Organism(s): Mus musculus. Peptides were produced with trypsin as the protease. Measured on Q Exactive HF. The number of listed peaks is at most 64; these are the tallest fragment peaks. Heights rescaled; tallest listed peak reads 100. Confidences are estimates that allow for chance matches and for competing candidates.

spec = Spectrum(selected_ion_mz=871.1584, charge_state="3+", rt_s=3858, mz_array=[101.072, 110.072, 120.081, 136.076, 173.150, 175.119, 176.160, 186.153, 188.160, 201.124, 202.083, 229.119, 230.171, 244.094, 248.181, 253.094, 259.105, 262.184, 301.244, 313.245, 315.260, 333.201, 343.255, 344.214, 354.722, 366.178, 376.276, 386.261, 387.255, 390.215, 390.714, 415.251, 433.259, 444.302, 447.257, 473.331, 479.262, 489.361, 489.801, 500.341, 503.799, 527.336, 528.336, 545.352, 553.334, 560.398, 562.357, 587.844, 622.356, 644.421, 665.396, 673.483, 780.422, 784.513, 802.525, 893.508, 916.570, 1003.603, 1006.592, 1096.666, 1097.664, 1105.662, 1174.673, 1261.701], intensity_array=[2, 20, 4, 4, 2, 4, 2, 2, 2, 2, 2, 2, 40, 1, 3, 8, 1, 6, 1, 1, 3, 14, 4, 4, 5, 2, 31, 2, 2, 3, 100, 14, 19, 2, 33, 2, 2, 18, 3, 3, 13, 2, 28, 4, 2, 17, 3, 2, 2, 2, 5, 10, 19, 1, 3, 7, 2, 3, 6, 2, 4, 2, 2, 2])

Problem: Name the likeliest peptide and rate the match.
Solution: (+229.16)-NAIHDILVSSASGNSNELALK(+229.16) (99%)

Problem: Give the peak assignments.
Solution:
mz,ion
110.072,imm H
201.124,int. DI-CO
202.083,int. NS
229.119,int. DI
230.171,cleaved tag
244.094,int. NE
253.094,int. HD
259.105,int. SGN
333.201,b4++
344.214,b1
366.178,int. IHD
376.276,y1
387.255,a2
390.714,b5++
415.251,b2
447.257,b6++
479.262,int. IHDI
489.361,y2
500.341,a3
503.799,b7++
528.336,b3
553.334,b8++
560.398,y3
665.396,b4
673.483,y4
780.422,b5
784.513,y5-H2O
802.525,y5
893.508,b6
916.570,y6
1003.603,y7
1006.592,b7
1105.662,b8
1174.673,y9
1261.701,y10

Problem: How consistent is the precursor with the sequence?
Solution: From the calculated m/z, 871.1534, an error of +5.8 ppm follows.

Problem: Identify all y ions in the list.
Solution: y1, y2, y3, y4, y5, y6, y7, y9 and y10.

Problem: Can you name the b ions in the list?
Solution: b1, b2, b3, b4, b5, b6, b7 and b8.

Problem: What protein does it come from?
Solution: cAMP-dependent protein kinase inhibitor alpha (Pkia, P63248), residues 21 to 41.